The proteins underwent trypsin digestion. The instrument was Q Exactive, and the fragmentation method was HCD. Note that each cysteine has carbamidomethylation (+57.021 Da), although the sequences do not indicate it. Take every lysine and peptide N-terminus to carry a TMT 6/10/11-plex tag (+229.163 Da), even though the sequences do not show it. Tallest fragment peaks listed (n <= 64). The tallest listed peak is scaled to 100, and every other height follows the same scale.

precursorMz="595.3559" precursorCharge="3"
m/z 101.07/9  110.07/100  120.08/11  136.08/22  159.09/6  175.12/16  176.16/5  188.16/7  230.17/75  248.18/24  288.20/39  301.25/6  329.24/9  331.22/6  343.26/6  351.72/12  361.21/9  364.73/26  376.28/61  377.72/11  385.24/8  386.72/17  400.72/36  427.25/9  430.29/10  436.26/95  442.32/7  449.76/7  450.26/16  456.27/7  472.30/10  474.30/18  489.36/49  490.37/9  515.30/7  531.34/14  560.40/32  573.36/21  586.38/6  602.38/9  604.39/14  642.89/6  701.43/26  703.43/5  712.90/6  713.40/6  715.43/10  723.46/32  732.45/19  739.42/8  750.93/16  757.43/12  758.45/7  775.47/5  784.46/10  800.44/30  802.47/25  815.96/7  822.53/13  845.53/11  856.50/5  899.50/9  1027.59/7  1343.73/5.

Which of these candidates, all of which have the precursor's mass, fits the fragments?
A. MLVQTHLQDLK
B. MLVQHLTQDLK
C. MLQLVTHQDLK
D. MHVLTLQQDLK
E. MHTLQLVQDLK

Best fit: A
How many b and y ions match? 10 for A, 8 for B, 7 for C, 5 for D and 5 for E.

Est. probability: 99%
Matched peaks:
101.07 imm. Q
110.07 imm. H
230.17 intact tag
361.21 b1
376.28 y1
474.30 b2
489.36 y2
573.36 b3
586.38 y3-H2O
604.39 y3
701.43 b4
703.43 y10-H2O++
715.43 y4-NH3
732.45 y4
784.46 b5-H2O
802.47 b5
845.53 y5